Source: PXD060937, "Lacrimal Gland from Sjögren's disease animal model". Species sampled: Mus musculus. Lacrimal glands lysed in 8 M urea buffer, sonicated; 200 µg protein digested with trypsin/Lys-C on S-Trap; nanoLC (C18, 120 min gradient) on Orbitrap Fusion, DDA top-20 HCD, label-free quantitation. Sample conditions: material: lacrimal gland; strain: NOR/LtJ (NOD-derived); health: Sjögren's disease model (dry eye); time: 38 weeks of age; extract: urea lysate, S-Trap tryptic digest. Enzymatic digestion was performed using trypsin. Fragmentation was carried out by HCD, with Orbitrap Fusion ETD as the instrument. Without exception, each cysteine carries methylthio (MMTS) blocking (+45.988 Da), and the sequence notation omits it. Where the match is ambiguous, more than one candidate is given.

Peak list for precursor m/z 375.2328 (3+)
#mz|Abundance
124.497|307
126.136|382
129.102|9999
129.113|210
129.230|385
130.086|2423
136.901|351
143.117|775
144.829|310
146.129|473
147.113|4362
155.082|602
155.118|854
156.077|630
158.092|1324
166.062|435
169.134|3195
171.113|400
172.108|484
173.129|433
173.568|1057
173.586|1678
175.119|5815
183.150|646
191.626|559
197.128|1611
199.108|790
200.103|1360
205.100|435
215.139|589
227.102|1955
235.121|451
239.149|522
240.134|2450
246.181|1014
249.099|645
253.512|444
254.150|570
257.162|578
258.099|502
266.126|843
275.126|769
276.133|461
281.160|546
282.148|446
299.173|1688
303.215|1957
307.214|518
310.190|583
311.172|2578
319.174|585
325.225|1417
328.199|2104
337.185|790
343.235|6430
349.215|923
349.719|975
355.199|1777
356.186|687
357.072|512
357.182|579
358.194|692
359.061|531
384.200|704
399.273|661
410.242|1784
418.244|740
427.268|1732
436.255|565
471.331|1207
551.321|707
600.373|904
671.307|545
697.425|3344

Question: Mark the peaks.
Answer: y1 +K = 147.113, y2 +V = 246.181, y3 +P = 343.235, y4 +K = 471.331, y5 +E = 600.373, y6 +P = 697.425, y6 2+ = 349.215, b2 +KQ = 257.162, b3 +A = 328.199, b4 +V = 427.268, y1-H2O = 129.102, y1-NH3 = 130.086, y3-H2O = 325.225, b2-H2O = 239.149, b2-NH3 = 240.134, b3-H2O = 310.190, b3-NH3 = 311.172, b4-NH3 = 410.242, b5-NH3 2+ = 254.150, a4 = 399.273, internal QAV = 299.173, internal PEK-H2O = 337.185, internal PEK = 355.199, internal PEKPV = 551.321

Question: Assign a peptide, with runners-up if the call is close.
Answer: KQAVPEKPVK
Posterior probability: 99%
Other possibilities: none in contention

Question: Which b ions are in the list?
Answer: b2, b3 and b4.

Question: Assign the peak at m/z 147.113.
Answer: Assignment for m/z 147.113: y1, i.e. the last residue (K), charge 1+.